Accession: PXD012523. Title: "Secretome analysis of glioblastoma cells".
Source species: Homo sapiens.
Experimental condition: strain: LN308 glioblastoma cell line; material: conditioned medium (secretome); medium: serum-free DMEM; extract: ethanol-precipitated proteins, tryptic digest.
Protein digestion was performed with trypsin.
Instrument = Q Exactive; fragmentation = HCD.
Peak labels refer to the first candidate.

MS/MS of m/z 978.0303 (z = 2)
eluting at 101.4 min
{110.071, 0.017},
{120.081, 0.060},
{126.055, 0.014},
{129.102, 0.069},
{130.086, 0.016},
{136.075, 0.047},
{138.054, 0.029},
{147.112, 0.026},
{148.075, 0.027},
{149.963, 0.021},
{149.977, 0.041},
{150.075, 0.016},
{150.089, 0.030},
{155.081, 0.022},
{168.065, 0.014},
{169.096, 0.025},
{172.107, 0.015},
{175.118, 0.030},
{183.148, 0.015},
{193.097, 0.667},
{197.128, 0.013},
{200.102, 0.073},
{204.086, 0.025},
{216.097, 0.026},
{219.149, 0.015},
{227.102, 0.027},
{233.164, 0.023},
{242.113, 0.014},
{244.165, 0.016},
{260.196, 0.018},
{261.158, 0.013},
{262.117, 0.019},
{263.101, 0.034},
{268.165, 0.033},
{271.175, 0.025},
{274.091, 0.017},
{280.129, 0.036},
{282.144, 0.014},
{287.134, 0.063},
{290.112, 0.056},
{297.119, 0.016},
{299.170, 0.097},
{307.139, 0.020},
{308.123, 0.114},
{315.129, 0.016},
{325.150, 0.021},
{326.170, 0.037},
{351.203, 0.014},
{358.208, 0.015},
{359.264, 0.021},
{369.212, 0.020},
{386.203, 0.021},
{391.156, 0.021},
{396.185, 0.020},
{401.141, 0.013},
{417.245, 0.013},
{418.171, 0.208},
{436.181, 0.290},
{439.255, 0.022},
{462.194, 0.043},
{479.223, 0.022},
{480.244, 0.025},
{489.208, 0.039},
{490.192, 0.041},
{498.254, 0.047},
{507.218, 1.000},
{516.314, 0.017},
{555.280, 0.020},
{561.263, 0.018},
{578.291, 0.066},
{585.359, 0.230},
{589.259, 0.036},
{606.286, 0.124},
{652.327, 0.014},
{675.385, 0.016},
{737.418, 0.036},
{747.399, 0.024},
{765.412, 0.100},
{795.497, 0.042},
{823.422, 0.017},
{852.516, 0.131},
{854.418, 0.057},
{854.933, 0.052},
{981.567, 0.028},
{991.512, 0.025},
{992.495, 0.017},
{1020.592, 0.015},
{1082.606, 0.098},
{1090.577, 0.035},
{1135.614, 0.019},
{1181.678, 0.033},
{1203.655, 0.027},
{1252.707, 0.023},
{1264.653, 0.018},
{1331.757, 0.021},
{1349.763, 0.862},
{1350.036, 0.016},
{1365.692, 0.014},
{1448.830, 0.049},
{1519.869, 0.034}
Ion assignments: 147.11 y1 +K, 260.20 y2 +L, 359.26 y3 +V, 585.36 y5 +PE, 795.50 y7 +PI, 852.52 y8 +G, 981.57 y9 +E, 1082.61 y10 +T, 1181.68 y11 +V, 1252.71 y12 +A, 1349.76 y13 +P, 675.39 y13²⁺, 1448.83 y14 +V, 1519.87 y15 +A, 308.12 b2 +(+57.02)-YS, 436.18 b3 +Q, 507.22 b4 +A, 606.29 b5 +V, 129.10 y1-H2O, 130.09 y1-NH3, 1331.76 y13-H2O, 290.11 b2-H2O, 418.17 b3-H2O, 489.21 b4-H2O, 490.19 b4-NH3, 589.26 b5-NH3, 193.10 a1, 280.13 a2, 479.22 a4, 578.29 a5, 155.08 internal-GP, 169.10 internal-PA, 172.11 internal-QA-CO, 197.13 internal-VP, 200.10 internal-QA, 216.10 internal-SQ, 227.10 internal-PE, 268.17 internal-AVP, 287.13 internal-SQA, 299.17 internal-QAV, 326.17 internal-PEV, 369.21 internal-PAVT, 386.20 internal-SQAV, 439.26 internal-IPEV, 498.25 internal-PAVTE, 136.08 immonium Y
Peptide call: (+57.02)-YSQAVPAVTEGPIPEVLK, 0.65
Precursor neutral mass: 1954.046 Da